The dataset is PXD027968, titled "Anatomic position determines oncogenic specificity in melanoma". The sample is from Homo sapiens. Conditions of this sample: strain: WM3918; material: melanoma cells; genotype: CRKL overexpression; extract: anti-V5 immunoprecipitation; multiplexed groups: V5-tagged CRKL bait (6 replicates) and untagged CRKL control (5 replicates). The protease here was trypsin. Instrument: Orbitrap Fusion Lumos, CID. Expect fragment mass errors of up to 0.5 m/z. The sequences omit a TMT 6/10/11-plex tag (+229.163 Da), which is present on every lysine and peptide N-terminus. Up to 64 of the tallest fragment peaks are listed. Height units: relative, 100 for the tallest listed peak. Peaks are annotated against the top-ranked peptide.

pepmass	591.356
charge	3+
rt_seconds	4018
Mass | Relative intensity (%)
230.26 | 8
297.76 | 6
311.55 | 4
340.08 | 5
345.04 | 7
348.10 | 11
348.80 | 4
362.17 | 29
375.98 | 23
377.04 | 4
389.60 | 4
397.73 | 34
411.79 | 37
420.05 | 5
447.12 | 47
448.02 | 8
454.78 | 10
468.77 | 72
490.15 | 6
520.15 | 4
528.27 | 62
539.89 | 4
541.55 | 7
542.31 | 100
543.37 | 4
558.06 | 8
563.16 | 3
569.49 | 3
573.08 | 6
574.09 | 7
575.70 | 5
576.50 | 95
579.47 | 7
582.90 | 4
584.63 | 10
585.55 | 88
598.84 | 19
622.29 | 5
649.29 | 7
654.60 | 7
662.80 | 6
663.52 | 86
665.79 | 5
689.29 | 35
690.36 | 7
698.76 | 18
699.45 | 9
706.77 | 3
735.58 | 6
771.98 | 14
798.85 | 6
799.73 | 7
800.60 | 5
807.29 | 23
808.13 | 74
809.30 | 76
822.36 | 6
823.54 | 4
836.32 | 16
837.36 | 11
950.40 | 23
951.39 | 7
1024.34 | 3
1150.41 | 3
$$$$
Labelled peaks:
y1 +K	375.98
y2 +A	447.12
y3 +E	576.50
y4^2 +F	362.17
y5 +V	822.36
y5^2	411.79
b4	950.40
b6^2 +VF	598.84
b7^2 +E	663.52
b8^2 +A	698.76
precursor-H2O^3	585.55
y1 13C	377.04
y2 13C	448.02
y5 13C	823.54
b4 13C	951.39
Ranked matches:
  SEFKVFEAK [0.90]
Theoretical neutral mass: 1771.0489 Da
Explained intensity: 40%
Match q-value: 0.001
Organism: Homo sapiens